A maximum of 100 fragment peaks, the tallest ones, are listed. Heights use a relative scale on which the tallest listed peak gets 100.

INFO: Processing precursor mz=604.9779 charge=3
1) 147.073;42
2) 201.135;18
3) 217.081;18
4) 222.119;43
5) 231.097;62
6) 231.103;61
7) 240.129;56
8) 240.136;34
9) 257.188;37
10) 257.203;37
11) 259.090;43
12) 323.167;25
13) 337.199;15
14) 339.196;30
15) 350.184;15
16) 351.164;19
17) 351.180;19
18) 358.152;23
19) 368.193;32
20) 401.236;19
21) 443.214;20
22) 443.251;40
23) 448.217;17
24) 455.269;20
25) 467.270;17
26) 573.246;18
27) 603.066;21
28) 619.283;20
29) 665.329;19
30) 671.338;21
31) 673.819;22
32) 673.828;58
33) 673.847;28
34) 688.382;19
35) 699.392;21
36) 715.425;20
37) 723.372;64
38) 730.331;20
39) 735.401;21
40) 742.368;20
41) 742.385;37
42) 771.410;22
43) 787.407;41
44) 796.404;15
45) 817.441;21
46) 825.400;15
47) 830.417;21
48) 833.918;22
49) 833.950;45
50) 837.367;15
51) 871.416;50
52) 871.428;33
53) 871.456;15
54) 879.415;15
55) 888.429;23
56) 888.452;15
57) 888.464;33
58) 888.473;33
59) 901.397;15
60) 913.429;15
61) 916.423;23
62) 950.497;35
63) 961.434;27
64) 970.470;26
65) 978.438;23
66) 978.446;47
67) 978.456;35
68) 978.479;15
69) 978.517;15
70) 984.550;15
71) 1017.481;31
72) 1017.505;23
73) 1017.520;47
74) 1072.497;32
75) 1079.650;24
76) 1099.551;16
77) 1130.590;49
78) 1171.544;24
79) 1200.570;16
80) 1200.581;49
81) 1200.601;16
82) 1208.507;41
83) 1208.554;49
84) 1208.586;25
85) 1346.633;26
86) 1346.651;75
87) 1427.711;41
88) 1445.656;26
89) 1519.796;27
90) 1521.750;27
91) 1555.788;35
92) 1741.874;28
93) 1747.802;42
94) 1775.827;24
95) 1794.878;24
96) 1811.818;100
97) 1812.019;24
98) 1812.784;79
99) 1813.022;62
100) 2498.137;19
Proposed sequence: [-17.0265]-QKQVTDLEAEREQKQ - near certain
Modifications: cyclisation to pyroglutamate on the N-terminus
Formula: C75H125N23O29
Monoisotopic mass: 1811.9014 Da
Error: +5.8 ppm
Explained intensity: 28%
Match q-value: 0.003
Source protein: TNFAIP3-interacting protein 1 (TNIP1, Q15025)
Order not fixed by the main ion series: Q1-K2, T5-D6, R11-K14
Explained peaks: 147.073 = y1 | 222.119 = b2-H2O | 240.136 = b2 | 350.184 = b3-H2O | 351.164 = b3-NH3 | 368.193 = b3 | 443.214 = internal LEAE | 467.270 = b4 | 665.329 = b6-H2O | 671.338 = y5-NH3 | 673.828 = y11^2 | 688.382 = y5 | 723.372 = y12^2 | 787.407 = y13^2 | 796.404 = b7 | 817.441 = y6 | 825.400 = b14-NH3^2 | 833.918 = b14^2 | 871.428 = y7-NH3 | 888.452 = y7 | 978.479 = b9-H2O | 1017.505 = y8 | 1130.590 = y9 | 1346.651 = y11 | 1427.711 = y12-H2O | 1521.750 = b13-NH3 | 1555.788 = y13-H2O

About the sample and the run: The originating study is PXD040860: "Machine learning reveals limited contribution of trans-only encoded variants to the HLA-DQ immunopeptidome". The sample was prepared from Homo sapiens. The sample: run type: fraction series; strain: IHW09093; material: HLA-homozygous B lymphoblastoid cells; medium: RPMI with 15% fetal bovine serum and sodium pyruvate; extract: HLA-DQ-bound peptides (SPVL3 antibody affinity eluate); fraction: RP-HPLC fraction 17. Enzyme field: none; sample not digested. Data acquired on TripleTOF 5600.